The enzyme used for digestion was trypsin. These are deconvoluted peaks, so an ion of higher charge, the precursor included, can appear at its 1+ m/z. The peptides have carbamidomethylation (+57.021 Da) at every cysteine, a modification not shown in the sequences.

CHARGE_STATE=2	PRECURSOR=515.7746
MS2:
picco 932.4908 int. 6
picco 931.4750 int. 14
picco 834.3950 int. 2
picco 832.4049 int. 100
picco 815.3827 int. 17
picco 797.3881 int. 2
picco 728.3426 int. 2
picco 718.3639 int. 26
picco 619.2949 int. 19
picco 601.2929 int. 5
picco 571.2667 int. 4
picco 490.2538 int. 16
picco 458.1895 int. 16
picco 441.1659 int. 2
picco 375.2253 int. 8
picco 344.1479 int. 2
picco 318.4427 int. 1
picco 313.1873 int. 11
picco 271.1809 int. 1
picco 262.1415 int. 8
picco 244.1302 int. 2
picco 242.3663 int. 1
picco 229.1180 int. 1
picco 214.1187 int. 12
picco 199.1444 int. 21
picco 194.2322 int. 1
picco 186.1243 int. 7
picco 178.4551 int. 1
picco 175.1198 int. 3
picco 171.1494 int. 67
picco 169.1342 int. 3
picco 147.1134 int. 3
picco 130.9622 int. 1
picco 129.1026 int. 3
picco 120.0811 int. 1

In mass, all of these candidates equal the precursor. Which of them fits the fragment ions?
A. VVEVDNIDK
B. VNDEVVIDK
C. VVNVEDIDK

Selected: C, VVNVEDIDK.

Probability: 99%
Fragment matches: 147.1134 (y(1)+); 262.1415 (y(2)+); 375.2253 (y(3)+); 490.2538 (y(4)+); 619.2949 (y(5)+); 718.3639 (y(6)+); 832.4049 (y(7)+); 931.4750 (y(8)+); 199.1444 (b(2)+); 313.1873 (b(3)+); 129.1026 (y(1)-H2O+); 244.1302 (y(2)-H2O+); 815.3827 (y(7)-NH3+); 171.1494 (a(2)+); 186.1243 (internal-VN-CO); 214.1187 (internal-VN); 229.1180 (internal-VE); 344.1479 (internal-VED); 458.1895 (internal-NVED)